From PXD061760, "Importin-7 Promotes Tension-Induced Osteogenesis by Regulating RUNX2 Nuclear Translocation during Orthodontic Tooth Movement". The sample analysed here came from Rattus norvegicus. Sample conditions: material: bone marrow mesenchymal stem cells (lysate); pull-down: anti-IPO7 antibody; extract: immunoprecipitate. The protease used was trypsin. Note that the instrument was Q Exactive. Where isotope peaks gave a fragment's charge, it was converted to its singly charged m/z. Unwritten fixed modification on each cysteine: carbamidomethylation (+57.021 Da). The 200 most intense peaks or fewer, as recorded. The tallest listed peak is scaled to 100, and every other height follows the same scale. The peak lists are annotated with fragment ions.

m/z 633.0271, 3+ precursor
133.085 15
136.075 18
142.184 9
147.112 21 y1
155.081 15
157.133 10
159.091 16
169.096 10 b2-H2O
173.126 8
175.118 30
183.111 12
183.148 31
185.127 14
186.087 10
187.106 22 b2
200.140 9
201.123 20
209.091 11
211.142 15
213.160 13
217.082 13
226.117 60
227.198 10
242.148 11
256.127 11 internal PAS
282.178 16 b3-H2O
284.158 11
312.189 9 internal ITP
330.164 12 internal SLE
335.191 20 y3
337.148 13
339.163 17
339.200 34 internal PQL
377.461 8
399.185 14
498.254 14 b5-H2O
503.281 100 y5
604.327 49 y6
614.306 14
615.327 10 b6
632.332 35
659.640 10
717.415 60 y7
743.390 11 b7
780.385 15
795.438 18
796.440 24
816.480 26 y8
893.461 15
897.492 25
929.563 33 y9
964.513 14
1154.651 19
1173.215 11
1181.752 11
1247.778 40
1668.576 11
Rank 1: VSLESVQPQLVITPASTK [0.99]
PTMs: none | Precursor error: +1.4 ppm | Matched intensity: 40% | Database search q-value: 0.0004 | Protein: Marker of proliferation Ki-67 (Mki67, D4A0Y6) | Measured neutral mass: 1896.059 Da